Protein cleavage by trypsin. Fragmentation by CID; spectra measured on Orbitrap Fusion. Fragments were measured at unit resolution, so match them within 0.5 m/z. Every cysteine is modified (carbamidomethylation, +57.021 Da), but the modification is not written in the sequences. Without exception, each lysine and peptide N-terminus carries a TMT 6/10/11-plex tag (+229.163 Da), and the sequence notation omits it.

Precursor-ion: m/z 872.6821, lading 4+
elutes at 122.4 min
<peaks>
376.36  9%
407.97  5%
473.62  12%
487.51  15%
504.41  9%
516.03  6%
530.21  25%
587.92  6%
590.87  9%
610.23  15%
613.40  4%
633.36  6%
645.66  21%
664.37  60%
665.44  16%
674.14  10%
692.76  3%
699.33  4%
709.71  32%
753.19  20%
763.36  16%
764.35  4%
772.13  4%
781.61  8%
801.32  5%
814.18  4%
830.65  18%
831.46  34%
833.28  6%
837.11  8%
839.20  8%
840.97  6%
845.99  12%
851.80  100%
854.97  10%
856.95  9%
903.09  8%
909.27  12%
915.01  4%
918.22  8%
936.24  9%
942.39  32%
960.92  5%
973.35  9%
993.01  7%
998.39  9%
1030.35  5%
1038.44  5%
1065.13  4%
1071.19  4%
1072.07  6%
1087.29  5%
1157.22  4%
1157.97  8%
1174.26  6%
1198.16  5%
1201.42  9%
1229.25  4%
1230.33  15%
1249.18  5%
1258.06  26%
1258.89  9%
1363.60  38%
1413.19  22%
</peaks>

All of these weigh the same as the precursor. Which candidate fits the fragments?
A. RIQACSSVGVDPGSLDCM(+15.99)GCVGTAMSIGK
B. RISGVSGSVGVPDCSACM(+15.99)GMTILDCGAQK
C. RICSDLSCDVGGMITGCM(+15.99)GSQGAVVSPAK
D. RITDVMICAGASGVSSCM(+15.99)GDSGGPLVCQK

Which one? D, RITDVMICAGASGVSSCM(+15.99)GDSGGPLVCQK. b and y ions with a match: 6 for A, 6 for B, 6 for C and 30 for D.

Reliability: fairly high
What each peak is: 376.36 -> y1, 407.97 -> b5^2, 473.62 -> b6^2, 504.41 -> y2, 516.03 -> y7^2, 530.21 -> b7^2, 587.92 -> y9^2, 610.23 -> b8^2, 645.66 -> b9^2 or y10^2, 664.37 -> y3, 665.44 -> y3 13C, 674.14 -> b10^2 or y11^2, 709.71 -> b11^2, 753.19 -> b12^2, 763.36 -> y4, 764.35 -> y4 13C, 781.61 -> b13^2, 918.22 -> b16^2, 973.35 -> y6, 998.39 -> b17^2, 1201.42 -> b21^2, 1249.18 -> b23-18^2, 1258.06 -> b23^2, 1363.60 -> b25^2